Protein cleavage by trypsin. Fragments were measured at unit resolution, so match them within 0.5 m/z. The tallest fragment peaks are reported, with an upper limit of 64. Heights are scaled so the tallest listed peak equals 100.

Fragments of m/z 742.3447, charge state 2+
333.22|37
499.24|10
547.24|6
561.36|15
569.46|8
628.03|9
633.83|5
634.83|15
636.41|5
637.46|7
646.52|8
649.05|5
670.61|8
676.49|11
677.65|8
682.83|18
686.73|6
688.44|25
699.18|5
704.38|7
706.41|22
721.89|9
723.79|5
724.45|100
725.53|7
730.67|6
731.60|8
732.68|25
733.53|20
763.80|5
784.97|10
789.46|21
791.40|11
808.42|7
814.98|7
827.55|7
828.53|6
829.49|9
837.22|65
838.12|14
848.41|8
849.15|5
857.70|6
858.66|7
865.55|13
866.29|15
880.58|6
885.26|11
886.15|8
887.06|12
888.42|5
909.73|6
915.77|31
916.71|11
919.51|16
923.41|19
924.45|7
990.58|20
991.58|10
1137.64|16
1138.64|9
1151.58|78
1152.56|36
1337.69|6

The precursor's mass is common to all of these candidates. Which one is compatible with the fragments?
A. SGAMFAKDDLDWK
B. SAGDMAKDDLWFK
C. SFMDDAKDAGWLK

A - SGAMFAKDDLDWK. Matched b and y ions per candidate: 15 for A, 3 for B and 3 for C.

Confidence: confident
Identified fragments: y2 = 333.22; b6-18 = 547.24; y4 = 561.36; y9^2 = 569.46; y10^2 = 634.83; y11^2 = 670.61; y5 = 676.49; y6 = 791.40; b8 = 808.42; y7 = 919.51; b9 = 923.41; b9+i = 924.45; y8 = 990.58; y8+i = 991.58; y9 = 1137.64; y9+i = 1138.64; b11 = 1151.58; b11+i = 1152.56; b12 = 1337.69